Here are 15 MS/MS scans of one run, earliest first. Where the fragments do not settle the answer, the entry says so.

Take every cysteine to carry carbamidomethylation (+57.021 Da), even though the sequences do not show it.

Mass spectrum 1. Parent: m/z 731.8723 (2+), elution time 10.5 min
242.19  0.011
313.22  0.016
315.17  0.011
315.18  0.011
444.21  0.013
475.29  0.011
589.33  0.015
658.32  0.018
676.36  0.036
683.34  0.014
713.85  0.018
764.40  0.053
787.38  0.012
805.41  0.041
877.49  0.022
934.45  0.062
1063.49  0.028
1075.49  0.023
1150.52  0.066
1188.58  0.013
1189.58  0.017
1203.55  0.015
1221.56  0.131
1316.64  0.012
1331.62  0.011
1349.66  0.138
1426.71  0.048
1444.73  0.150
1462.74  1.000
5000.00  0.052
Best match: LKASEEESNSLQK
Confidence in the match: high, 99%
Lower-ranked matches: nothing close
Ions assigned: 242.19 (b2), 313.22 (b3), 315.17 (NSL internal), 475.29 (y4), 589.33 (y5), 676.36 (y6), 787.38 (b7), 805.41 (y7), 934.45 (y8), 1063.49 (y9), 1075.49 (b10), 1150.52 (y10), 1188.58 (b11), 1189.58 (b11 isotope), 1203.55 (y11-18), 1221.56 (y11), 1316.64 (b12), 1349.66 (y12), 1462.74 (parent)

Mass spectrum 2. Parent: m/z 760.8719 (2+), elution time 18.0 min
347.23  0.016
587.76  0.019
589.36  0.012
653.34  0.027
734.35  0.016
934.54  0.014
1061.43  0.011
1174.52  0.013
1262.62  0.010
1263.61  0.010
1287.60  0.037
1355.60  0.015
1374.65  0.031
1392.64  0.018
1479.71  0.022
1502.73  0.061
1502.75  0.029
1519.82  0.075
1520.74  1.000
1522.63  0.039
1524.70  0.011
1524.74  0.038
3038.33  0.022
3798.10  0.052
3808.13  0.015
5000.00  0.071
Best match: SEGSHYRDELLSK
Confidence in the match: fairly high, 90%
Lower-ranked matches: nothing close
Ions assigned: 347.23 (y3), 587.76 (b10^2+), 589.36 (y5), 1061.43 (b9), 1174.52 (b10), 1287.60 (b11), 1374.65 (b12), 1520.74 (parent)

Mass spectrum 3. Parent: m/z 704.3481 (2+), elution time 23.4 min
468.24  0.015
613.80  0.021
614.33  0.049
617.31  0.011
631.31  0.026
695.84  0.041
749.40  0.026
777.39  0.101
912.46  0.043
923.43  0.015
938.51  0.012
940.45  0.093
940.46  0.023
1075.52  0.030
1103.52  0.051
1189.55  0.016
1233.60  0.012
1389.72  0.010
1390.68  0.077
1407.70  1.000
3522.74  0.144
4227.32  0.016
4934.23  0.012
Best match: RLETNYYYSAK
Confidence in the match: fairly high, 90%
Lower-ranked matches: nothing close
Ions assigned: 468.24 (y4), 614.33 (b5), 631.31 (y5), 695.84 (parent-17^2+), 749.40 (a6), 777.39 (b6), 912.46 (a7), 923.43 (b7-17), 940.45 (b7), 1075.52 (a8), 1103.52 (b8), 1407.70 (parent)

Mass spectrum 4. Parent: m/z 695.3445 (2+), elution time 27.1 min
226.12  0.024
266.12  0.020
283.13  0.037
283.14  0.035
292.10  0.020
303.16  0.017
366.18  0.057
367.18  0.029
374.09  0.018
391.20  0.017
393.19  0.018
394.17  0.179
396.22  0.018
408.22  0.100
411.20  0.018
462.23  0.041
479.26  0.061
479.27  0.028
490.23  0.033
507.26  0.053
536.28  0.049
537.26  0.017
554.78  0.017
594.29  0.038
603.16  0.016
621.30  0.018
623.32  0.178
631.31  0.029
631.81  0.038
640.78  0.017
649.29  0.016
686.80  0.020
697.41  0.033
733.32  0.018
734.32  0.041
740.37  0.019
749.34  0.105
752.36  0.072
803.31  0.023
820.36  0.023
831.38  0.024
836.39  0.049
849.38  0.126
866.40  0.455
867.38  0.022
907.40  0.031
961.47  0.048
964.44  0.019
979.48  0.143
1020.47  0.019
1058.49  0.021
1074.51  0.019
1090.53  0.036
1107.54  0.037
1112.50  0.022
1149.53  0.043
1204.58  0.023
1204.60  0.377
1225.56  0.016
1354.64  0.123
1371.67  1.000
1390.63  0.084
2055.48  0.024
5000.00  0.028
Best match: QGPQINESQFNK
Confidence in the match: high, 99%
Lower-ranked matches: nothing close
Ions assigned: 226.12 (PQ internal), 266.12 (b3-17), 283.14 (b3), 391.20 (y3-17), 393.19 (b4-18), 394.17 (b4-17), 396.22 (GPQI internal), 408.22 (y3), 411.20 (b4), 507.26 (b5-17), 536.28 (y4), 594.29 (y10-17^2+), 621.30 (b6-17), 623.32 (y5), 631.31 (y11^2+), 631.81 (y11^2+ isotope), 749.34 (b7-18), 752.36 (y6), 836.39 (b8-18), 849.38 (y7-17), 866.40 (y7), 961.47 (y8-18), 964.44 (b9-18), 979.48 (y8), 1090.53 (y9-17), 1107.54 (y9), 1112.50 (b10-17), 1204.60 (y10), 1225.56 (b11-18)

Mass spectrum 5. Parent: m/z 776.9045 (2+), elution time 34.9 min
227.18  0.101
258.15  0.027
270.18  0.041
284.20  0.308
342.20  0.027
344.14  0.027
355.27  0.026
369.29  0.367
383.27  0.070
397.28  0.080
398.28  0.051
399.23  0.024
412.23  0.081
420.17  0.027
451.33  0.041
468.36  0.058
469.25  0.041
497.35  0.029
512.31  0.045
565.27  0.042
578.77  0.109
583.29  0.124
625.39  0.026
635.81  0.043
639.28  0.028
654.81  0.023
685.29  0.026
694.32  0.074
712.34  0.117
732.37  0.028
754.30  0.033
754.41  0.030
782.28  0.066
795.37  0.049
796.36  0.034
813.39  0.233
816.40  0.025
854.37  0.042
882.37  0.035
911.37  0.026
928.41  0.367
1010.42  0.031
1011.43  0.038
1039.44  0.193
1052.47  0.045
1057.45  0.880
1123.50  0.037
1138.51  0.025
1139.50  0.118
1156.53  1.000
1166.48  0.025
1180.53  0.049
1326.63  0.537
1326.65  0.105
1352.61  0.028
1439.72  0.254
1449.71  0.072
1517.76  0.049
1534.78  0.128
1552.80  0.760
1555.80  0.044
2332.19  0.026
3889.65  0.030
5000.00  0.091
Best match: LLGIVEDTENGHQK
Confidence in the match: high, 99%
Lower-ranked matches: nothing close
Ions assigned: 227.18 (b2), 270.18 (GIV internal), 284.20 (b3), 342.20 (IVE internal), 344.14 (VED internal), 369.29 (a4), 383.27 (LGIV internal), 397.28 (b4), 399.23 (GIVE internal), 412.23 (y3), 469.25 (y4), 578.77 (y10^2+), 583.29 (y5), 625.39 (b6), 654.81 (y12-18^2+), 694.32 (y6-18), 712.34 (y6), 795.37 (y7-18), 796.36 (y7-17), 813.39 (y7), 928.41 (y8), 1039.44 (y9-18), 1057.45 (y9), 1138.51 (y10-18), 1139.50 (y10-17), 1156.53 (y10), 1326.63 (y12), 1439.72 (y13), 1552.80 (parent)

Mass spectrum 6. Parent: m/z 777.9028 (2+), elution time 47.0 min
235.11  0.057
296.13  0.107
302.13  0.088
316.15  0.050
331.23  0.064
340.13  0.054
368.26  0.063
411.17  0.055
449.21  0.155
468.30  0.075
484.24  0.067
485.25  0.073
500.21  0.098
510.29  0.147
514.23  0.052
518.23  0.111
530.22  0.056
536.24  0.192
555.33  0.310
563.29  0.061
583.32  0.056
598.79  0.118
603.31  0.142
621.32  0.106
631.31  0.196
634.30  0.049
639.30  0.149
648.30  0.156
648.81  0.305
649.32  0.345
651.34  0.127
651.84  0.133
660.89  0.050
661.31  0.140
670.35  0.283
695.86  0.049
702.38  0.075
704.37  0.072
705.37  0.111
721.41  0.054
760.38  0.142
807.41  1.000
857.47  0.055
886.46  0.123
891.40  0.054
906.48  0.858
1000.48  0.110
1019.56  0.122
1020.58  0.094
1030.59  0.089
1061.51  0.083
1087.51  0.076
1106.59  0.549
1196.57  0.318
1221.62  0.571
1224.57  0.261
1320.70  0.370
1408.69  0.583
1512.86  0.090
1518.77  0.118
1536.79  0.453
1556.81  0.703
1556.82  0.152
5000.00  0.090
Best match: FSVDSLVHDSHALK
Confidence in the match: high, 99%
Lower-ranked matches: nothing close
Ions assigned: 235.11 (b2), 296.13 (SHA internal), 316.15 (DSL internal), 331.23 (y3), 340.13 (HDS internal), 411.17 (DSHA internal), 449.21 (b4), 468.30 (y4), 510.29 (y9^2+), 518.23 (b5-18), 536.24 (b5), 555.33 (y5), 631.31 (b6-18), 639.30 (b12-18^2+), 648.30 (b12^2+), 649.32 (b6), 651.84 (y12-18^2+), 670.35 (y6), 695.86 (y13-17^2+), 704.37 (y13^2+), 807.41 (y7), 906.48 (y8), 1000.48 (b9), 1019.56 (y9), 1087.51 (b10), 1106.59 (y10), 1196.57 (a11), 1221.62 (y11), 1224.57 (b11), 1320.70 (y12), 1408.69 (b13)

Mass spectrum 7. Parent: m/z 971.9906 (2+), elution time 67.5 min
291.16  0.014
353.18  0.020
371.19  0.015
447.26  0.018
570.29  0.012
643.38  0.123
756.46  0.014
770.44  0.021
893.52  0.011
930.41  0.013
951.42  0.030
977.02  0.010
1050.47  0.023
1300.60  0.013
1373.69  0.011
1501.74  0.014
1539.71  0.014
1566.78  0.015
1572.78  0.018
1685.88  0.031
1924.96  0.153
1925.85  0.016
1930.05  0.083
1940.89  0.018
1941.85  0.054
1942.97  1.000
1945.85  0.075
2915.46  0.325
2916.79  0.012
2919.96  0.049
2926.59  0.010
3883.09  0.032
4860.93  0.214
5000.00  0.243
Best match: EQLAQSMFDHIPVGVGSK
Confidence in the match: low, 60%
Lower-ranked matches: EQLAQAM[Oxidation]FDHIPVGVGSK [very low, 30%]
Different peptides fit this precursor.
Ions assigned, assuming the first: 291.16 (y3), 353.18 (b3-18), 371.19 (b3), 447.26 (y5), 570.29 (b5), 643.38 (y7), 756.46 (y8), 893.52 (y9), 1300.60 (b11), 1373.69 (y13), 1501.74 (y14), 1572.78 (y15), 1685.88 (y16), 1942.97 (parent)

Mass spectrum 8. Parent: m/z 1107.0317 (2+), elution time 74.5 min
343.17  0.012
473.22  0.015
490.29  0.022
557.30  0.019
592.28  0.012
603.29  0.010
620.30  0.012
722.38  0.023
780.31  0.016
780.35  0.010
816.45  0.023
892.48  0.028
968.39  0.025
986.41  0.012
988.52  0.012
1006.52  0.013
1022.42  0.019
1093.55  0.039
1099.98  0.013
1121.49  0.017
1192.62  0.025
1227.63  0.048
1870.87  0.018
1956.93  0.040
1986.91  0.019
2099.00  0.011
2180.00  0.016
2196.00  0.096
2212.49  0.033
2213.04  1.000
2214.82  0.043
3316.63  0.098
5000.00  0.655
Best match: NIDYYTSEPAGADFIMHLR
Confidence in the match: low, 60%
Lower-ranked matches: nothing close
Ions assigned: 343.17 (b3), 816.45 (y6), 968.39 (b8-18), 986.41 (b8), 1227.63 (y11), 1870.87 (y16), 2099.00 (y18), 2213.04 (parent)

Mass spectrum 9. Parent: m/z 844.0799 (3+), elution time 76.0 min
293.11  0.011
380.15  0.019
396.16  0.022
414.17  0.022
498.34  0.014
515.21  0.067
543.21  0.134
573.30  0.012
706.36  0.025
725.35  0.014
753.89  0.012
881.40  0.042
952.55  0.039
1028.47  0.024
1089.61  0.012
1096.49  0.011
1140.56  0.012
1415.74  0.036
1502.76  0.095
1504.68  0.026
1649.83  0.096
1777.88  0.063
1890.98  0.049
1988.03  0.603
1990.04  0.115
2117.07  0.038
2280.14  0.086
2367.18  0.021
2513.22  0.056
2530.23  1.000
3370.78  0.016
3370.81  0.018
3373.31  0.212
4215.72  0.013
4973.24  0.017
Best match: YSYEPLQFSPNDHPEVELPLR
Confidence in the match: high, 99%
Lower-ranked matches: nothing close
Ions assigned: 293.11 (YE internal), 380.15 (SYE internal), 396.16 (b3-18), 414.17 (b3), 498.34 (y4), 515.21 (a4), 543.21 (b4), 573.30 (PLQFS internal), 706.36 (y18^3+), 881.40 (b7), 952.55 (y8), 1028.47 (b8), 1089.61 (y9), 1140.56 (y19^2+), 1415.74 (y12), 1502.76 (y13), 1649.83 (y14), 1777.88 (y15), 1890.98 (y16), 1988.03 (y17), 2117.07 (y18), 2280.14 (y19), 2367.18 (y20), 2530.23 (parent)

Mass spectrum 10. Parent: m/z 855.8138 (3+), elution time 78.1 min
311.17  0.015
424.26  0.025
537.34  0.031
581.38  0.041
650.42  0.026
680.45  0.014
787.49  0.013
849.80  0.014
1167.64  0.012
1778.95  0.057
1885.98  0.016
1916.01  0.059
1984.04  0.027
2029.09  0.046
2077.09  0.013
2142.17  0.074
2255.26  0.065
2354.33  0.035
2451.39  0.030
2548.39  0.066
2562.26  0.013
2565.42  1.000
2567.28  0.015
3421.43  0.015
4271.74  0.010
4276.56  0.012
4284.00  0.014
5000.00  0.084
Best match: NPVLLLHPLGGWTKEDDVPLPVR
Confidence in the match: fairly high, 90%
Lower-ranked matches: nothing close
Ions assigned: 311.17 (b3), 424.26 (b4), 537.34 (b5), 581.38 (y5), 650.42 (b6), 680.45 (y6), 787.49 (b7), 849.80 (parent-18^3+), 1167.64 (y10), 1778.95 (y16), 1885.98 (b17), 1916.01 (y17), 2029.09 (y18), 2142.17 (y19), 2255.26 (y20), 2354.33 (y21), 2451.39 (y22), 2565.42 (parent)

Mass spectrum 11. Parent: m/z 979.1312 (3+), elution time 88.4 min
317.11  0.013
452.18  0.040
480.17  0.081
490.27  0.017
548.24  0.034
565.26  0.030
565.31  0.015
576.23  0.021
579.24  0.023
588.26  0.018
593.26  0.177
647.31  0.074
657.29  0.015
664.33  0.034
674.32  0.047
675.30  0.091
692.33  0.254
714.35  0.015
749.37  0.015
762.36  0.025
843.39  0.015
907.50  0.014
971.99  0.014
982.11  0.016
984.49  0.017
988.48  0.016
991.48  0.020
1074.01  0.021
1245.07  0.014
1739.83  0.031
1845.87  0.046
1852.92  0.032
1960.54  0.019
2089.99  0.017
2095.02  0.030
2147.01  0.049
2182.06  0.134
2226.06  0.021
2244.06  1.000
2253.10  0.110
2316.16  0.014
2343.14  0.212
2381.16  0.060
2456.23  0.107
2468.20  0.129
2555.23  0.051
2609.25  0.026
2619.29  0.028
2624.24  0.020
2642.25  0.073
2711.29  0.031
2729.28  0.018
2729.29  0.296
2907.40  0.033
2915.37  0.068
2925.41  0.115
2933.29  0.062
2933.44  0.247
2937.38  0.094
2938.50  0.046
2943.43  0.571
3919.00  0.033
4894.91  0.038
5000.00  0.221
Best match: SDNYLVPGM[Oxidation]VLSDEPGFYSNNKFGIR
Confidence in the match: fairly high, 90%
Lower-ranked matches: nothing close
Ions assigned: 317.11 (b3), 452.18 (a4), 480.17 (b4), 490.27 (NYLV internal), 565.26 (a5), 576.23 (b5-17), 593.26 (b5), 664.33 (a6), 674.32 (b6-18), 675.30 (b6-17), 692.33 (b6), 971.99 (y17^2+), 1074.01 (y19^2+), 2089.99 (y18), 2147.01 (y19), 2226.06 (y20-18), 2244.06 (y20), 2343.14 (y21), 2456.23 (y22), 2619.29 (y23)

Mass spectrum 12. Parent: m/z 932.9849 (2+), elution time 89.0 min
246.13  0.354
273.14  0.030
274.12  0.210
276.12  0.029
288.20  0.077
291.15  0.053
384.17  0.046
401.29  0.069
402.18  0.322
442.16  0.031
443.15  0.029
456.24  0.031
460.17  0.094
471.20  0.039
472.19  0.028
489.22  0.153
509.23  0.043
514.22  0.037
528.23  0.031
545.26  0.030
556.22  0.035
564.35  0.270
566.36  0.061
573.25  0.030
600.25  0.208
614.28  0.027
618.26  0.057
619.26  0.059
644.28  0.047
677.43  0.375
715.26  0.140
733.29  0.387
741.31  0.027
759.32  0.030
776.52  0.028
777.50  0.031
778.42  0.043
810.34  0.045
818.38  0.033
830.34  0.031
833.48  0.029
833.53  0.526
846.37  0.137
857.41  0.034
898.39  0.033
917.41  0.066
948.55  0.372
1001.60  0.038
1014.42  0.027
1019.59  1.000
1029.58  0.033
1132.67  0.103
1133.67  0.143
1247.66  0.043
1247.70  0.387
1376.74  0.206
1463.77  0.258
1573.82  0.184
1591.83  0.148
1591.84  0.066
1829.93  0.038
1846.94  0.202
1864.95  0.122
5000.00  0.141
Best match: CIQSEDIAEGVLYVLR
Confidence in the match: high, 99%
Lower-ranked matches: nothing close
Ions assigned: 246.13 (a2), 274.12 (b2), 288.20 (y2), 384.17 (b3-18), 402.18 (b3), 460.17 (QSED internal), 471.20 (b4-18), 472.19 (b4-17), 489.22 (b4), 600.25 (b5-18), 618.26 (b5), 733.29 (b6), 818.38 (a7), 846.37 (b7), 917.41 (b8), 948.55 (y8), 1019.59 (y9), 1132.67 (y10), 1133.67 (y10 isotope), 1247.70 (y11), 1376.74 (y12), 1463.77 (y13), 1573.82 (y14-18), 1591.83 (y14), 1864.95 (parent)

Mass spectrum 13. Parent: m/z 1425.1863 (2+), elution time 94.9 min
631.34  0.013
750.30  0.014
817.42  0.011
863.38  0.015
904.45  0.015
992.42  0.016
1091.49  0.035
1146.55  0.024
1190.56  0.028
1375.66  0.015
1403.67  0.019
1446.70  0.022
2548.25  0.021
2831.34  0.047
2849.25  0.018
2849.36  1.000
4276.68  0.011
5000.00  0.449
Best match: ADDPTSYLEVVNVATQNQSWEDLVR
Confidence in the match: fairly high, 90%
Lower-ranked matches: nothing close
Ions assigned: 631.34 (y5), 750.30 (b7), 817.42 (y6), 863.38 (b8), 904.45 (y7), 992.42 (b9), 1091.49 (b10), 1146.55 (y9), 1190.56 (b11), 1375.66 (y11), 1403.67 (b13), 1446.70 (y12), 2548.25 (y22), 2849.36 (parent)

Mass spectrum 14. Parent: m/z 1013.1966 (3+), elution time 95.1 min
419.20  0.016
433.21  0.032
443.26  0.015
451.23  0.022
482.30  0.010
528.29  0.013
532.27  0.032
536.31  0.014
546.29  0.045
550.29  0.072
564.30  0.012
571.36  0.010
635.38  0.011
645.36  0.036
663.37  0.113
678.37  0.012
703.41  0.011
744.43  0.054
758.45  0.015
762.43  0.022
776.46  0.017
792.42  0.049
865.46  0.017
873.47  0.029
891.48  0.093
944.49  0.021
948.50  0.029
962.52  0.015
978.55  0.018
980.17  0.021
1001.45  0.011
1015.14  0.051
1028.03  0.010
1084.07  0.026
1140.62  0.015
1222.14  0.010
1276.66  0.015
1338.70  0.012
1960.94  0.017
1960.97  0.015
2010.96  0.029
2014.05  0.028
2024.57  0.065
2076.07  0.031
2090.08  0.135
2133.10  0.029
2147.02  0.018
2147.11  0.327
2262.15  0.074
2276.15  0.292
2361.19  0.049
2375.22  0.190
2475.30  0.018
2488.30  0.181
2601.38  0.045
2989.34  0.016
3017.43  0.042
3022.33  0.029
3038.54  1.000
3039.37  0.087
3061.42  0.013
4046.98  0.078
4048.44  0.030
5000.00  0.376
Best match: VSYSILVEGPTETLENDIVLYMKPAQK
Confidence in the match: fairly high, 90%
Lower-ranked matches: nothing close
Ions assigned: 443.26 (y4), 532.27 (b5-18), 550.29 (b5), 571.36 (y5), 645.36 (b6-18), 663.37 (b6), 744.43 (b7-18), 762.43 (b7), 865.46 (y7), 873.47 (b8-18), 891.48 (b8), 948.50 (b9), 978.55 (y8), 1960.97 (b18), 2090.08 (y18), 2147.11 (y19), 2276.15 (y20), 2375.22 (y21), 2488.30 (y22), 2601.38 (y23)

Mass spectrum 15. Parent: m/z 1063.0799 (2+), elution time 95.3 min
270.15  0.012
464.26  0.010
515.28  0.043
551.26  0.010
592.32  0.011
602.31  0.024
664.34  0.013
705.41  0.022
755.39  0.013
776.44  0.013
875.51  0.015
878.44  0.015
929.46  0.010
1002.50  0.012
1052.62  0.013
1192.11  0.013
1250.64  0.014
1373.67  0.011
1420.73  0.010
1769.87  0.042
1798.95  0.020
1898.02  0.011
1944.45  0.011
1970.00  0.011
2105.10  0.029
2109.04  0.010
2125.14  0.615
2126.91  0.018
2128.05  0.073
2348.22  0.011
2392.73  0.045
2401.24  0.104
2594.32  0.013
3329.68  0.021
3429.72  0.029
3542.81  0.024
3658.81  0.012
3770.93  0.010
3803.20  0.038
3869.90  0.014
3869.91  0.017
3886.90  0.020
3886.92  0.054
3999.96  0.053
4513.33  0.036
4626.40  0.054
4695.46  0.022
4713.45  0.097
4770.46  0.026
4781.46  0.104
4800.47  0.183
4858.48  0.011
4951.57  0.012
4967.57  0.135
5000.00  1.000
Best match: NLVHQLAVSLEELYNGAVR
Confidence in the match: fairly high, 90%
Lower-ranked matches: nothing close
Ions assigned: 464.26 (b4), 592.32 (b5), 705.41 (b6), 776.44 (b7), 875.51 (b8), 1250.64 (y11), 1798.95 (y16), 1898.02 (y17), 2125.14 (parent)

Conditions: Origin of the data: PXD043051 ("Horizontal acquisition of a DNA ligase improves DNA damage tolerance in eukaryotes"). The biological source of the sample is Adineta vaga. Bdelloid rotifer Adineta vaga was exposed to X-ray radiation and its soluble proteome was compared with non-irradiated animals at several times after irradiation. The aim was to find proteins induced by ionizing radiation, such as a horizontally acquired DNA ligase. The enzyme used for digestion was trypsin. Instrument | timsTOF Pro.